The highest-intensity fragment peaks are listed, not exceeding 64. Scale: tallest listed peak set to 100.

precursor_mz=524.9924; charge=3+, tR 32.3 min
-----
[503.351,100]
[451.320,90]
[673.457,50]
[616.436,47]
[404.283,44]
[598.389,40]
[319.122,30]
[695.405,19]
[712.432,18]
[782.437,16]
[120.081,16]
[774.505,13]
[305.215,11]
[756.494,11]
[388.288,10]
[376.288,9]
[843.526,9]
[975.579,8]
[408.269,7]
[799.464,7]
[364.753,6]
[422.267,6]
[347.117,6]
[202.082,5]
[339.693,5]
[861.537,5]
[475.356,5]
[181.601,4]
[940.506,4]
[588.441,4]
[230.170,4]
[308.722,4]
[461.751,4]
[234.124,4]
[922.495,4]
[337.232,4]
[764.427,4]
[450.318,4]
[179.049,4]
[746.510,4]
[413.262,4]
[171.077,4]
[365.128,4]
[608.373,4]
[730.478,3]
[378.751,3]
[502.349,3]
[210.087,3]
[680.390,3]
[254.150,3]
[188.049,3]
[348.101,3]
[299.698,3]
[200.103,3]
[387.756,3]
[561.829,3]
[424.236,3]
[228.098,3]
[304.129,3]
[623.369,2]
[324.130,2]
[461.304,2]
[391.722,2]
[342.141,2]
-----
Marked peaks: 503.351 (b2), 451.320 (y1), 673.457 (b4), 616.436 (b3), 404.283 (b1), 598.389 (y2), 695.405 (y3-17), 712.432 (y3), 782.437 (y4-17), 120.081 (immonium F), 774.505 (b5), 305.215 (tag ion), 756.494 (b5-18), 376.288 (a1), 843.526 (b6-18), 975.579 (b7), 799.464 (y4), 202.082 (internal-SN), 861.537 (b6), 475.356 (a2), 940.506 (y6-17), 588.441 (a3), 746.510 (a5), 299.698 (y2^2+), 391.722 (y4-17^2+)
Candidates, best first:
  [TMTpro]-VVLGTSNFK[TMTpro]	confident, 99%
Theoretical neutral mass: 1571.9532 Da; Intensity explained: 76%; Backbone bonds with an ion: 8 of 8; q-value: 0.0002; Neutral mass: 1571.955 Da; Residues the ladder does not order: none

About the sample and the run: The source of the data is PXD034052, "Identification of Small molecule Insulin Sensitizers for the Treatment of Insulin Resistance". Source species: Mus musculus. Conditions of this sample: multiplex: pooled TMTpro-16plex channels of mixed experimental conditions. The digesting enzyme was trypsin. Instrument used: Orbitrap Eclipse. Fragmentation used: HCD.